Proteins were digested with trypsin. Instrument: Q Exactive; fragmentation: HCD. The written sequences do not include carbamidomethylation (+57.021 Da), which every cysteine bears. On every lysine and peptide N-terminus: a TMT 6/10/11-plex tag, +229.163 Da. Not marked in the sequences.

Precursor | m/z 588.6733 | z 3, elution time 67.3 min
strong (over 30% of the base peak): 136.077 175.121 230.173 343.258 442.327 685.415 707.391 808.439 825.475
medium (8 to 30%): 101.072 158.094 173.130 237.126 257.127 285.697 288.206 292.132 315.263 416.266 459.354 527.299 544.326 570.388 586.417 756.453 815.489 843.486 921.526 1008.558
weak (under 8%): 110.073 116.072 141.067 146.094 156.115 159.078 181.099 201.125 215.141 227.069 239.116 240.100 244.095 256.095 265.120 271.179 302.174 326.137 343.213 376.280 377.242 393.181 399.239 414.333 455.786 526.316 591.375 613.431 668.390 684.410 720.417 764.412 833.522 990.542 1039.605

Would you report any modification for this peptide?
Negative.

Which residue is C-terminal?
R, arginine.

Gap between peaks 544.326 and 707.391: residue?
The two peaks differ by 163.065; this matches tyrosine (Y), residue mass 163.063.

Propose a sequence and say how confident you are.
IVQDASLTYQQLR
Probability correct: 99%

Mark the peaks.
Imm-Q 101.07, Imm-Y 136.08, internal AS-H2O 141.07, y1-NH3 158.09, internal AS 159.08, internal SL-CO 173.13, y1 175.12, internal SL 201.13, internal LT 215.14, cleaved tag 230.17, internal TY-CO 237.13, internal QD 244.10, internal QQ 257.13, internal TY 265.12, y2-NH3 271.18, y2 288.21, internal YQ 292.13, internal SLT 302.17, a1 315.26, b1 343.26, internal TYQ 393.18, y3-NH3 399.24, a2 414.33, y3 416.27, b2 442.33, y4-H2O 526.32, y4-NH3 527.30, y4 544.33, b3 570.39, b4-NH3 668.39, b4 685.42, y5 707.39, b5 756.45, y6 808.44, a6 815.49, b6-H2O 825.48, b6 843.49, y7 921.53, y8-H2O 990.54, y8 1008.56, b8-H2O 1039.61

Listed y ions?
y1, y2, y3, y4, y5, y6, y7 and y8.

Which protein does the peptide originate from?
Envoplakin (Evpl, Q9D952, Mus musculus), residues 744 to 756.

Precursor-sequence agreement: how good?
The calculated value is m/z 588.6666, and the resulting error is +11.3 ppm.

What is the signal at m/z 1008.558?
You are looking at y8 at m/z 1008.558, which corresponds to the last 8 residues (SLTYQQLR), charge 1+.